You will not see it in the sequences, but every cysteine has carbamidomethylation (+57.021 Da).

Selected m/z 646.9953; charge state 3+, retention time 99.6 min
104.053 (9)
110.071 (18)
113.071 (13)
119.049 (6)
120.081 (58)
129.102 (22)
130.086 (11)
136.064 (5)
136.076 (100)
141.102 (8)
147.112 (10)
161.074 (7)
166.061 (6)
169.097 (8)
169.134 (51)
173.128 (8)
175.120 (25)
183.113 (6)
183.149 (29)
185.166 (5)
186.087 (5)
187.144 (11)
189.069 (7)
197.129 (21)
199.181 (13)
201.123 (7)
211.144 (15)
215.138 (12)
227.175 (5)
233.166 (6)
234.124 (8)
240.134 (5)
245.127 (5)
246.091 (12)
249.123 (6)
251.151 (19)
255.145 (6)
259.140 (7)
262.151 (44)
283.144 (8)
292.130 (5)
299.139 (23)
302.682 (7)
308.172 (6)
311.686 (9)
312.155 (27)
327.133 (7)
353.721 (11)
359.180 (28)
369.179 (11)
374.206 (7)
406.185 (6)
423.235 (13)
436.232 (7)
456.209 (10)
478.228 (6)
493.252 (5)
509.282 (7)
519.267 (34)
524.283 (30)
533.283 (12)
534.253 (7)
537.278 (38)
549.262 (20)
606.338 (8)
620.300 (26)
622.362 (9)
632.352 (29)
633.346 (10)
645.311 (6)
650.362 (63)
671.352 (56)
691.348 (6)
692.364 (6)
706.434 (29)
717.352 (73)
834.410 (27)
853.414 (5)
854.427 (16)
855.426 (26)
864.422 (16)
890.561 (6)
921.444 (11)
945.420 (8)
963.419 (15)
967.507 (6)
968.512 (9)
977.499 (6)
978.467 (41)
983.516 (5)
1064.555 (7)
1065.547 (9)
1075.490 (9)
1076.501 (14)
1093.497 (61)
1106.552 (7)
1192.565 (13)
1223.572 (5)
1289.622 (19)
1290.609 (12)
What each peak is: nothing assigned
Match: no confident match
Measured neutral mass: 1937.964 Da

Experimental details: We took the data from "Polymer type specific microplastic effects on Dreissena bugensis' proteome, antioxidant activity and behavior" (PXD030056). Origin (species): Dreissena rostriformis bugensis. The sample: material: digestive gland. Digest: trypsin. MS used: Q Exactive HF-X.